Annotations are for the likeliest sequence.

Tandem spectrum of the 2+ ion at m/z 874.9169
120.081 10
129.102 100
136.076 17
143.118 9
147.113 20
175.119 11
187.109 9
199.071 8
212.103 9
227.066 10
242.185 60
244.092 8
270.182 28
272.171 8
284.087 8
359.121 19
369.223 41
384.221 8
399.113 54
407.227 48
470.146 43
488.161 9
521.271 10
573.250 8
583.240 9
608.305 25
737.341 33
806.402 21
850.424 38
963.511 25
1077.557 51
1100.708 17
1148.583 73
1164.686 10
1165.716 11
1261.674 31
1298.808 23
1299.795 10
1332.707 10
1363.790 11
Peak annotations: {"147.113": "y1", "407.227": "y3", "521.271": "y4", "608.305": "y5", "737.341": "y6", "850.424": "y7", "963.511": "y8", "1077.557": "y9", "1148.583": "y10", "1261.674": "y11", "1332.707": "y12", "488.161": "b5", "129.102": "y1-H2O", "227.066": "b2-H2O", "284.087": "b3-H2O", "399.113": "b4-H2O", "470.146": "b5-H2O", "583.240": "b6-H2O", "212.103": "int. NP", "244.092": "int. GDA", "359.121": "int. DGDA", "136.076": "immonium Y"}
Peptide candidates:
- EDGDALANLLESNPYK, firm, 99%
Modifications: none | Monoisotopic mass: 1747.8265 Da | Error: -4.1 ppm | Explained intensity: 68% | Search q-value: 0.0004 | Stretches of unproven order: E1-D4, P14-Y15

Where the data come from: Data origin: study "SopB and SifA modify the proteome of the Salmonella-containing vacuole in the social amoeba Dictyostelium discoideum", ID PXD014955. Species listed for the study: Dictyostelium discoideum and Salmonella enterica subsp. enterica serovar Typhimurium str. 14028S. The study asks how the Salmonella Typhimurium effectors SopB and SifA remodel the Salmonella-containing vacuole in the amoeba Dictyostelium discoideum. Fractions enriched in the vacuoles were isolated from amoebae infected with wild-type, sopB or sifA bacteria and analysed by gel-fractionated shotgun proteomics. Cleaved with trypsin. The instrument was Q Exactive, and the fragmentation method was HCD.